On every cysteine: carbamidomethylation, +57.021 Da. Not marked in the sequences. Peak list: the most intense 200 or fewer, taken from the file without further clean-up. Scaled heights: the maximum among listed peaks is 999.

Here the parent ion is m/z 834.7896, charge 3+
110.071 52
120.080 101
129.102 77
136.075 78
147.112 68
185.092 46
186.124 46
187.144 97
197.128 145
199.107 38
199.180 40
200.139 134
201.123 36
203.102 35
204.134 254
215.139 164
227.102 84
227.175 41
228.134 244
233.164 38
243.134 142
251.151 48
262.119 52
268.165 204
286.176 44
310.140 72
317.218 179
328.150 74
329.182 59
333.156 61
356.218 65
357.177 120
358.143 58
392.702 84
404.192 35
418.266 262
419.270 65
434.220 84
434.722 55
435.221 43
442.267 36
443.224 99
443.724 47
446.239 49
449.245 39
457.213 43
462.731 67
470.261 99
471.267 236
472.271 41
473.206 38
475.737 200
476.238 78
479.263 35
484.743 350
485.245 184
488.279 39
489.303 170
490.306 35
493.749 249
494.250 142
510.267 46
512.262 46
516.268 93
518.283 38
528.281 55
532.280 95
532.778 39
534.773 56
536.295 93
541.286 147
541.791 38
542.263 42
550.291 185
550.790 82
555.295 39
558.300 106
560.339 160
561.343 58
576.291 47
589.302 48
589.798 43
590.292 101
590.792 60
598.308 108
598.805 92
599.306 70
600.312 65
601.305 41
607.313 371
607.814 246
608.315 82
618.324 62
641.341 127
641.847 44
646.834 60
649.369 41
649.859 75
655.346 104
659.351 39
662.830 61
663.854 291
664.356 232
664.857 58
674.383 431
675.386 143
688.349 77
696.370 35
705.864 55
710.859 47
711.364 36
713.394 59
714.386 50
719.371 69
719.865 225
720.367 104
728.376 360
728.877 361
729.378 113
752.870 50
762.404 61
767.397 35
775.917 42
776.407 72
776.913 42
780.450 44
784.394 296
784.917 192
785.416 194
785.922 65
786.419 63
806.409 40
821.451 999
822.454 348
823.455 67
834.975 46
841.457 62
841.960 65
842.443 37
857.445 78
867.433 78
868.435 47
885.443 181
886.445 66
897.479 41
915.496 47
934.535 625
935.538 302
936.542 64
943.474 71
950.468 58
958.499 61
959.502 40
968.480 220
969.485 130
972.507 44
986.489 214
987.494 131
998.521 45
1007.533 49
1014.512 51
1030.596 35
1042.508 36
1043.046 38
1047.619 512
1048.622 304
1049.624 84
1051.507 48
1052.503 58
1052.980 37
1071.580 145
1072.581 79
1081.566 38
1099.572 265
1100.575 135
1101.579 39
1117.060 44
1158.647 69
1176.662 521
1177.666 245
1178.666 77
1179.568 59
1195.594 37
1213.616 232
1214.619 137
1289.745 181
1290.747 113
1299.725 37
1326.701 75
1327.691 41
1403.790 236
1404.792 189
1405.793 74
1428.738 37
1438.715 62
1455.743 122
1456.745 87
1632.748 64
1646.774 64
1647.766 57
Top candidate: RKADSPETTINLELLFNAATLGK [99%]
PTMs: none
Precursor error: -0.8 ppm
Explained intensity: 82%
Cleavages seen: 19 of 22
Neutral mass: 2501.347 Da
Order taken from the database: R1-D4
Ions assigned:
| m/z | ion |
|---|---|
| 120.08 | imm. F |
| 129.10 | y1-H2O |
| 147.11 | y1 |
| 185.09 | int(SP) |
| 186.12 | y2-H2O |
| 187.14 | int(TI-CO) |
| 197.13 | int(TI-H2O) |
| 199.11 | int(PE-CO) |
| 199.18 | int(LL-CO) |
| 200.14 | int(KA) |
| 201.12 | y4-NH3 2+ |
| 203.10 | int(TT) |
| 204.13 | y2 |
| 215.14 | int(TI) |
| 227.10 | int(PE) |
| 227.18 | int(LL) |
| 228.13 | int(IN) |
| 243.13 | int(LE) |
| 262.12 | int(FN) |
| 268.17 | int(ATL-H2O) |
| 286.18 | int(ATL) |
| 310.14 | int(PET-H2O) |
| 317.22 | y3 |
| 328.15 | int(PET) |
| 329.18 | y7-NH3 2+ |
| 333.16 | int(FNA) |
| 356.22 | int(LEL) |
| 357.18 | int(NLE) |
| 392.70 | b7 2+ |
| 404.19 | int(FNAA) |
| 418.27 | y4 |
| 419.27 | y4 isotope |
| 434.22 | b8-H2O 2+ |
| 434.72 | b8-H2O 2+ isotope |
| 435.22 | b8-H2O 2+ 2nd isotope |
| 442.27 | int(TINL) |
| 443.22 | b8 2+ |
| 443.72 | b8 2+ isotope |
| 446.24 | int(LFNA) |
| 470.26 | int(INLE) |
| 471.27 | b4 |
| 472.27 | b4 isotope |
| 484.74 | b9-H2O 2+ |
| 485.25 | b9-H2O 2+ isotope |
| 489.30 | y5 |
| 490.31 | y5 isotope |
| 493.75 | b9 2+ |
| 494.25 | b9 2+ isotope |
| 541.29 | b10-H2O 2+ |
| 541.79 | b10-H2O 2+ isotope |
| 550.29 | b10 2+ |
| 550.79 | b10 2+ isotope |
| 558.30 | b5 |
| 560.34 | y6 |
| 561.34 | y6 isotope |
| 598.31 | b11-H2O 2+ |
| 598.81 | b11-H2O 2+ isotope |
| 599.31 | b11-H2O 2+ 2nd isotope |
| 607.31 | b11 2+ |
| 607.81 | b11 2+ isotope |
| 608.32 | b11 2+ 2nd isotope |
| 655.35 | b6 |
| 663.85 | b12 2+ |
| 664.36 | b12 2+ isotope |
| 664.86 | b12 2+ 2nd isotope |
| 674.38 | y7 |
| 675.39 | y7 isotope |
| 719.37 | b13-H2O 2+ |
| 719.87 | b13-NH3 2+ |
| 720.37 | b13-NH3 2+ isotope |
| 728.38 | b13 2+ |
| 728.88 | b13 2+ isotope |
| 729.38 | b13 2+ 2nd isotope |
| 775.92 | b14-H2O 2+ |
| 776.41 | b14-NH3 2+ |
| 776.91 | b14-NH3 2+ isotope |
| 784.39 | b7 |
| 784.92 | b14 2+ |
| 785.42 | b14 2+ isotope |
| 785.92 | b14 2+ 2nd isotope |
| 786.42 | b14 2+ 3rd isotope |
| 821.45 | y8 |
| 822.45 | y8 isotope |
| 823.46 | y8 2nd isotope |
| 841.46 | b15 2+ |
| 841.96 | b15 2+ isotope |
| 857.45 | a8 |
| 867.43 | b8-H2O |
| 868.44 | b8-H2O isotope |
| 885.44 | b8 |
| 886.45 | b8 isotope |
| 915.50 | y17-H2O 2+ |
| 934.54 | y9 |
| 935.54 | y9 isotope |
| 936.54 | y9 2nd isotope |
| 958.50 | a9 |
| 959.50 | a9 isotope |
| 968.48 | b9-H2O |
| 969.49 | b9-H2O isotope |
| 986.49 | b9 |
| 987.49 | b9 isotope |
| 998.52 | b18-H2O 2+ |
| 1007.53 | b18 2+ |
| 1030.60 | y10-NH3 |
| 1043.05 | b19 2+ |
| 1047.62 | y10 |
| 1048.62 | y10 isotope |
| 1049.62 | y10 2nd isotope |
| 1071.58 | a10 |
| 1072.58 | a10 isotope |
| 1081.57 | b10-H2O |
| 1099.57 | b10 |
| 1100.58 | b10 isotope |
| 1101.58 | b10 2nd isotope |
| 1158.65 | y11-H2O |
| 1176.66 | y11 |
| 1177.67 | y11 isotope |
| 1178.67 | y11 2nd isotope |
| 1213.62 | b11 |
| 1214.62 | b11 isotope |
| 1289.75 | y12 |
| 1290.75 | y12 isotope |
| 1326.70 | b12 |
| 1403.79 | y13 |
| 1404.79 | y13 isotope |
| 1405.79 | y13 2nd isotope |
| 1438.72 | b13-NH3 |
| 1455.74 | b13 |
| 1456.75 | b13 isotope |

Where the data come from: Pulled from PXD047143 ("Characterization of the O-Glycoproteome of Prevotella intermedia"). Species sampled: Prevotella intermedia ATCC 25611 = DSM 20706. Conditions of this sample: strain: ATCC 25611. Digestion of the proteins employed trypsin. Data were collected on Orbitrap Fusion Lumos.